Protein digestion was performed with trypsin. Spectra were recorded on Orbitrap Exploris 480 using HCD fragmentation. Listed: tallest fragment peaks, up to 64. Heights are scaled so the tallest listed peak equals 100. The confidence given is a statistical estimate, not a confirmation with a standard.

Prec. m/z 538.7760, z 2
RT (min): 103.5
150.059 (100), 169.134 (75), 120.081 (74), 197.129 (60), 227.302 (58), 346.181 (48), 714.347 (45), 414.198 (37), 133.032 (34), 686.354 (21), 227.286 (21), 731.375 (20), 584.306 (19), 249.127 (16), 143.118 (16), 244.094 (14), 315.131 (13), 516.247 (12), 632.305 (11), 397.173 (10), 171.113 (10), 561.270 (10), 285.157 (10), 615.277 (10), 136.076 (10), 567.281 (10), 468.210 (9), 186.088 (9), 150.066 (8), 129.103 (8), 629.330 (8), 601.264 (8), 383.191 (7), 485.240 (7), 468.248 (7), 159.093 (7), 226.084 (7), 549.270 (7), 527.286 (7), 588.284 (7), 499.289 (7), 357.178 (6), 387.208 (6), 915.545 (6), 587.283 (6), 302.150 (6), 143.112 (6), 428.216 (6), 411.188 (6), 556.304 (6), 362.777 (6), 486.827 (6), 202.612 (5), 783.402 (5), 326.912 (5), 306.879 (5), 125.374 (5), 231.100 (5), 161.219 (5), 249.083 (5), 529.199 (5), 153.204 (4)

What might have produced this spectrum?
1. VANEIGFPVM - confident

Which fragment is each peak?
150.059 is y1 | 249.127 is y2 | 346.181 is y3 | 171.113 is b2 | 285.157 is b3 | 414.198 is b4 | 527.286 is b5 | 584.306 is b6 | 731.375 is b7 | 397.173 is b4-NH3 | 567.281 is b6-NH3 | 714.347 is b7-NH3 | 143.118 is a2 | 499.289 is a5 | 169.134 is int. PV-CO | 186.088 is int. AN | 197.129 is int. PV | 226.084 is int. NE-H2O | 244.094 is int. NE | 302.150 is int. GFP | 315.131 is int. ANE | 357.178 is int. NEI | 428.216 is int. ANEI | 120.081 is imm F

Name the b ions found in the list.
b2, b3, b4, b5, b6 and b7.